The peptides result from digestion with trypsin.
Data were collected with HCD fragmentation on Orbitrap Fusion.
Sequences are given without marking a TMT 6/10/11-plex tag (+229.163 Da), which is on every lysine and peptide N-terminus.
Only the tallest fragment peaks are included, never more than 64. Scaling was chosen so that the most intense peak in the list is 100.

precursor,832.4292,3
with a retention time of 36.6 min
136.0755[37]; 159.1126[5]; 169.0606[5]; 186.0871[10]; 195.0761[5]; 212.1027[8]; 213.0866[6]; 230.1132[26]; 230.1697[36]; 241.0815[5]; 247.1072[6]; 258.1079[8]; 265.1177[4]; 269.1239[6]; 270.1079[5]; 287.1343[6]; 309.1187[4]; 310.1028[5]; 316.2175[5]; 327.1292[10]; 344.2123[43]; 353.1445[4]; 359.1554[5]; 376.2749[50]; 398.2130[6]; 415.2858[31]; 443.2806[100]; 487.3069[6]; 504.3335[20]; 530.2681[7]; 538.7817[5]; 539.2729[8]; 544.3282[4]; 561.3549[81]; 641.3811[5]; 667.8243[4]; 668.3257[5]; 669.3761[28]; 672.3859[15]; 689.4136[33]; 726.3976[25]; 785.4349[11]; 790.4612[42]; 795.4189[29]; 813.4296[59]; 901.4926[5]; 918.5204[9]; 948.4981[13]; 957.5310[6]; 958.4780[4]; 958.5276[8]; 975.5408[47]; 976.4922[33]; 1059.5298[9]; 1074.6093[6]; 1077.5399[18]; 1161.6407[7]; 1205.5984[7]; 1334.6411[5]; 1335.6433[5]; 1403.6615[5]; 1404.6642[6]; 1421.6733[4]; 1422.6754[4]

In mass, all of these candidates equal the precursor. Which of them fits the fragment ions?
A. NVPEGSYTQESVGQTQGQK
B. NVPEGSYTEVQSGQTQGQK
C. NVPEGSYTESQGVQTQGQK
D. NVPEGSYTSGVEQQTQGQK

A, i.e. NVPEGSYTQESVGQTQGQK.

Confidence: near certain
Explained peaks:
136.0755,Y immonium
186.0871,internal GQ
212.1027,internal TQ-H2O
230.1132,internal TQ
230.1697,cleaved tag
247.1072,internal YT-H2O
258.1079,internal QE
265.1177,internal YT
269.1239,internal GQT-H2O
287.1343,internal GQT
316.2175,a1
344.2123,b1
359.1554,internal TQE
376.2749,y1
415.2858,a2
443.2806,b2
487.3069,y2-NH3
504.3335,y2
544.3282,y3-NH3
561.3549,y3
641.3811,a4
669.3761,b4
672.3859,y4-NH3
689.4136,y4
726.3976,b5
785.4349,a6
790.4612,y5
795.4189,b6-H2O
813.4296,b6
901.4926,y6-NH3
918.5204,y6
948.4981,a7
957.5310,y7-H2O
958.4780,b7-H2O
975.5408,y7
976.4922,b7
1059.5298,b8-H2O
1074.6093,y8
1077.5399,b8
1161.6407,y9
1205.5984,b9
1334.6411,b10
1335.6433,b10 iso1
1403.6615,b11-H2O
1404.6642,b11-H2O iso1
1421.6733,b11
1422.6754,b11 iso1